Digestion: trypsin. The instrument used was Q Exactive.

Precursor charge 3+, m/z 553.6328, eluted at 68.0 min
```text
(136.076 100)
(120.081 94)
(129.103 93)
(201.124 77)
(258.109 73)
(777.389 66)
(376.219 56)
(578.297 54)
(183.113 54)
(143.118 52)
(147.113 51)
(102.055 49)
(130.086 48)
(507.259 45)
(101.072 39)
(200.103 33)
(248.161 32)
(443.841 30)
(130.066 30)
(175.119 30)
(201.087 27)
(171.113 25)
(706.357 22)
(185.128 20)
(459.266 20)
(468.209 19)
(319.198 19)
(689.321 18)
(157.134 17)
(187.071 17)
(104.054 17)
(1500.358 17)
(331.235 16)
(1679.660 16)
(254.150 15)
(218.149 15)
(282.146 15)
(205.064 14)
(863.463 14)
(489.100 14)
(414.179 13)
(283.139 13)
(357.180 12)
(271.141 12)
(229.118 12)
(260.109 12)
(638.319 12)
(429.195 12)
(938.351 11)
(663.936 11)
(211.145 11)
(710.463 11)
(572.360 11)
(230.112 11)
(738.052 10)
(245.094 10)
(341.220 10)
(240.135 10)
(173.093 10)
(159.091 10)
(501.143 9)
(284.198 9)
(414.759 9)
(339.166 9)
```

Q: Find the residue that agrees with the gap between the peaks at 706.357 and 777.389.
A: gap=71.032; residue=alanine (A); residue mass=71.037

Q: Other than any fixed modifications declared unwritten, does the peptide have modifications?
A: None.

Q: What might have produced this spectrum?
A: EVAEGIGIIAQAMGATK
Reliability: 99%

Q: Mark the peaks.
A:
ion	m/z
y1 +K	147.113
y2 +T	248.161
y3 +A	319.198
y4 +G	376.219
y5 +M	507.259
y6 +A	578.297
y7 +Q	706.357
y8 +A	777.389
b2 +EV	229.118
b4 +AE	429.195
y1-H2O	129.103
y1-NH3	130.086
b3-H2O	282.146
b5-H2O	468.209
b7-H2O	638.319
a1	102.055
a2	201.124
int GAT	230.112
int AEG	258.109
int AMG	260.109
int AQA	271.141
int IGI	284.198
int GIGI	341.220
imm Q	101.072
imm M	104.054

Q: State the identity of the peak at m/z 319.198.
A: The ion y3 accounts for m/z 319.198: the last 3 residues (ATK), charge 1+.

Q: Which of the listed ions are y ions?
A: y1, y2, y3, y4, y5, y6, y7 and y8.